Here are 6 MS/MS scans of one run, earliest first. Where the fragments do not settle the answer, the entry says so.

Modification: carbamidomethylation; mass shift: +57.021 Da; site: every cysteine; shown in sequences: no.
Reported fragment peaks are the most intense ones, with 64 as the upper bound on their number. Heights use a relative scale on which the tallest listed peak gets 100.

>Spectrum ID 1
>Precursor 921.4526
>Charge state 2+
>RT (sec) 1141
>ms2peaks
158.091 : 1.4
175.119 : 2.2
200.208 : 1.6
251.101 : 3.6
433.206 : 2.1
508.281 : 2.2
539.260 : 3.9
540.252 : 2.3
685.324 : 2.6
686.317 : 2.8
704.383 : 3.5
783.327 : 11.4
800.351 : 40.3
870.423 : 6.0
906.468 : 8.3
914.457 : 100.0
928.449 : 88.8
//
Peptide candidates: unknown

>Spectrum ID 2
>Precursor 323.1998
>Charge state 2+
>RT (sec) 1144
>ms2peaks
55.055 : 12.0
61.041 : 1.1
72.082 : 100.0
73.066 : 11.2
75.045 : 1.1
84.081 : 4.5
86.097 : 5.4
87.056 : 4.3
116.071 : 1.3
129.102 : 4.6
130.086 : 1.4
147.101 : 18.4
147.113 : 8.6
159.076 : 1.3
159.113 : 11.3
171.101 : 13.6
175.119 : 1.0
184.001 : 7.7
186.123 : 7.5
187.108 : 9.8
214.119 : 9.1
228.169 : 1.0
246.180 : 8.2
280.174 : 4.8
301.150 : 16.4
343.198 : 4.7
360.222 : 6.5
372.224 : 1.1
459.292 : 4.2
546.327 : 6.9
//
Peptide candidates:
1. TGAAVVK, probable
Theoretical neutral mass: 644.3857 Da; Bond coverage: 4 of 6
Annotation: {"Imm-V": 72.082, "Imm-K-NH3": 84.081, "y1-H2O": 129.102, "y1-NH3": 130.086, "y1": 147.113, "b2": 159.076, "y2-H2O": 228.169, "y2": 246.180, "b4": 301.150}

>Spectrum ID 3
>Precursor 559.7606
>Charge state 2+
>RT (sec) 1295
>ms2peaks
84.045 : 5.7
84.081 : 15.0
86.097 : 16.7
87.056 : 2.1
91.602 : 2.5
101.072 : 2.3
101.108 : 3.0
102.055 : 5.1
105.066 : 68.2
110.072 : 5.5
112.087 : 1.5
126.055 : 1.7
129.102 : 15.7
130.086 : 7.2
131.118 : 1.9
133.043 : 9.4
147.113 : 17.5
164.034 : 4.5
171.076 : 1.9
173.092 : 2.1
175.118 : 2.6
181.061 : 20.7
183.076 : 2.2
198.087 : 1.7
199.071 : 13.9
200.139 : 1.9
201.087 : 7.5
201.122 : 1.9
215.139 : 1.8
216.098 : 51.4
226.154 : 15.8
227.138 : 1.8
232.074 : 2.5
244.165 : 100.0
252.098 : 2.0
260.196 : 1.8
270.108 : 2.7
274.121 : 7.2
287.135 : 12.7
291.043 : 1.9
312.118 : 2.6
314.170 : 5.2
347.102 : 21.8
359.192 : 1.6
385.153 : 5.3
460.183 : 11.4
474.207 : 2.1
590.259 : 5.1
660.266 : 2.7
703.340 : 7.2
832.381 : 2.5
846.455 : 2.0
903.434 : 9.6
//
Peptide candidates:
1. SQAELCADPK, secure
Theoretical neutral mass: 1117.5074 Da; Bond coverage: 7 of 9
Annotation: {"Imm-E-H2O": 84.045, "Imm-K-NH3": 84.081, "Imm-L/I": 86.097, "Imm-Q": 101.072, "Imm-K": 101.108, "Imm-E": 102.055, "y1-H2O": 129.102, "y1-NH3": 130.086, "Imm-C(cam)": 133.043, "y1": 147.113, "int(AE-CO)": 173.092, "int(AE-H2O)": 183.076, "b2-H2O": 198.087, "b2-NH3": 199.071, "int(AE)": 201.087, "b2": 216.098, "y2-H2O": 226.154, "y2-NH3": 227.138, "int(CA)": 232.074, "y2": 244.165, "b3-NH3": 270.108, "int(LC)": 274.121, "b3": 287.135, "int(AEL)": 314.170, "int(CAD)": 347.102, "y3": 359.192, "int(LCAD)": 460.183, "y5": 590.259, "y6": 703.340, "y7": 832.381}

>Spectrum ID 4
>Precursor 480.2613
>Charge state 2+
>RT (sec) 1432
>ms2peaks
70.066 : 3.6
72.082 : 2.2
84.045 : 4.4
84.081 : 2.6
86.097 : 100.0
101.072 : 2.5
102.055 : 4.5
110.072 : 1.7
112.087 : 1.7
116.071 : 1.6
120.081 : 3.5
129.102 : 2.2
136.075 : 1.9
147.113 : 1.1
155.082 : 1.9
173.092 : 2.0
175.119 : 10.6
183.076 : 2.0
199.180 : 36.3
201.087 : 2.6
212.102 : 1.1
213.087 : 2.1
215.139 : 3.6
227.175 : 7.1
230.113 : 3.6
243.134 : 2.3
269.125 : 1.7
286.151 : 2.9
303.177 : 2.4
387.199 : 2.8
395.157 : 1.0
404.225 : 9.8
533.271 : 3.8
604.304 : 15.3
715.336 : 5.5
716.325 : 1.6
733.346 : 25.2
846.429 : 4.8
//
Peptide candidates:
1. LLEAETQR, secure
Theoretical neutral mass: 958.5084 Da; Bond coverage: 7 of 7
Annotation: {"Imm-E-H2O": 84.045, "Imm-L/I": 86.097, "Imm-Q": 101.072, "Imm-E": 102.055, "Imm-R-NH3": 112.087, "int(EA-CO)": 173.092, "y1": 175.119, "int(EA-H2O)": 183.076, "a2": 199.180, "int(EA)": 201.087, "int(TQ-H2O)": 212.102, "int(LE-CO)": 215.139, "b2": 227.175, "int(TQ)": 230.113, "int(LE)": 243.134, "y2-NH3": 286.151, "y2": 303.177, "y3-NH3": 387.199, "y3": 404.225, "y4": 533.271, "y5": 604.304, "y6-H2O": 715.336, "y6-NH3": 716.325, "y6": 733.346, "y7": 846.429}

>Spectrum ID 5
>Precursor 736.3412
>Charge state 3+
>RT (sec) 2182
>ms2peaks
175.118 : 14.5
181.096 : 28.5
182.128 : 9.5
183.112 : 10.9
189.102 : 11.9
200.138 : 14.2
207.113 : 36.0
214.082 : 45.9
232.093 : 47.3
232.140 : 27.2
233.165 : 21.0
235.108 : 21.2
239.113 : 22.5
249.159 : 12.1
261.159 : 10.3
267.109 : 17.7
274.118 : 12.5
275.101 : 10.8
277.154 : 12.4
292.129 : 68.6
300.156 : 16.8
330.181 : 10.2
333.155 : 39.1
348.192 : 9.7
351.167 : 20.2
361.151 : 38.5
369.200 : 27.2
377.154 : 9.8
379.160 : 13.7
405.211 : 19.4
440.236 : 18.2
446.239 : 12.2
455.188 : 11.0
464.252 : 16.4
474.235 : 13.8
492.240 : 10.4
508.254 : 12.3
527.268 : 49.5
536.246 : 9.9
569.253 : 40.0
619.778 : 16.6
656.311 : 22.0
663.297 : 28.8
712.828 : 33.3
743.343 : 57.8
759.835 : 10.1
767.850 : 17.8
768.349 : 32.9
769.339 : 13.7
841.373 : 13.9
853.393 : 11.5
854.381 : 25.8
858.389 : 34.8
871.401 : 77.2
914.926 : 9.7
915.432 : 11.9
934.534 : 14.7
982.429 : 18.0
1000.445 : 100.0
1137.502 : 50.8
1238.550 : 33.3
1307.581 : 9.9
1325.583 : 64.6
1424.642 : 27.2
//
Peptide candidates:
1. SGSFIYQVSTHEQSESAHGR, uncertain
2. SGSFLYQVSTHEQSESAHGR, uncertain
Mass alone cannot separate the I and L versions.
Annotation under the best match: {"y1": 175.118, "int(SF-CO)": 207.113, "b3-H2O": 214.082, "b3": 232.093, "y2": 232.140, "int(FI-CO)": 233.165, "int(SF)": 235.108, "int(TH)": 239.113, "int(IY-CO)": 249.159, "int(FI)": 261.159, "int(HE)": 267.109, "int(IY)": 277.154, "int(YQ)": 292.129, "int(SFI-H2O)": 330.181, "int(SFI)": 348.192, "a4": 351.167, "b4-H2O": 361.151, "y3": 369.200, "b4": 379.160, "int(IYQ)": 405.211, "y4": 440.236, "int(STHE)": 455.188, "a5": 464.252, "b5-H2O": 474.235, "b5": 492.240, "y5": 527.268, "y10^2": 569.253, "y11^2": 619.778, "y6": 656.311, "y12^2": 663.297, "y13^2": 712.828, "y7": 743.343, "b14-NH3^2": 767.850, "y14-NH3^2": 768.349, "y8-H2O": 853.393, "y8-NH3": 854.381, "y15^2": 858.389, "y8": 871.401, "y16^2": 914.926, "y16^2+i": 915.432, "y9-H2O": 982.429, "y9": 1000.445, "y10": 1137.502, "y11": 1238.550, "y12-H2O": 1307.581, "y12": 1325.583, "y13": 1424.642}

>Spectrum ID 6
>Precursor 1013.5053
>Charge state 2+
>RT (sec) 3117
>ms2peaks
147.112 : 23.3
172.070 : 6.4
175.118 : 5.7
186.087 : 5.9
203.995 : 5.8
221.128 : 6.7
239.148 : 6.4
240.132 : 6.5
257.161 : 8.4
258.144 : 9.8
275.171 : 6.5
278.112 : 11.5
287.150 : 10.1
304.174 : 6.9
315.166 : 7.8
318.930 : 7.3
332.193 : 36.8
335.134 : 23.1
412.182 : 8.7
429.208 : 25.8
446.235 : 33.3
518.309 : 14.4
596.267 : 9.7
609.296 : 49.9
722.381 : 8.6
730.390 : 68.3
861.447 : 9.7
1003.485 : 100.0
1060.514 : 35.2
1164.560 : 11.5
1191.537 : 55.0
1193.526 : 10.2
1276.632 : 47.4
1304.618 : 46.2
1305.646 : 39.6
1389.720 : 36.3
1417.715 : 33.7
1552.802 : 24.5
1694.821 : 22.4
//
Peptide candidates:
1. ITFRPDSADGMLLYNGQK, secure
Theoretical neutral mass: 2024.9990 Da; Bond coverage: 11 of 17
Annotation: {"y1": 147.112, "int(NG)": 172.070, "int(GQ)": 186.087, "y2-H2O": 257.161, "y2-NH3": 258.144, "y2": 275.171, "int(YN)": 278.112, "int(FR)": 304.174, "y3-NH3": 315.166, "y3": 332.193, "int(YNG)": 335.134, "y4-NH3": 429.208, "y4": 446.235, "b4": 518.309, "y5": 609.296, "y6": 722.381, "b6": 730.390, "b9": 1003.485, "b10": 1060.514, "b11": 1191.537, "a12": 1276.632, "b12": 1304.618, "a13": 1389.720, "b13": 1417.715, "b15": 1694.821}

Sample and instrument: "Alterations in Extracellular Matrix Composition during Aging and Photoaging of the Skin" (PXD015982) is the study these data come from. The sample was prepared from Homo sapiens. Cryo-milled skin was extracted step-wise into a cellular fraction (NaCl/CHAPS), a soluble ECM fraction (chaotrope) and an insoluble ECM fraction (CNBr digest). Each fraction was digested by FASP with trypsin and analysed by nanoLC C18 120-min gradient on an LTQ Orbitrap Velos with top-20 CID. Conditions of this sample: material: skin, forearm (sun-exposed). Protease for the digest: trypsin. The instrument used was LTQ Orbitrap Velos.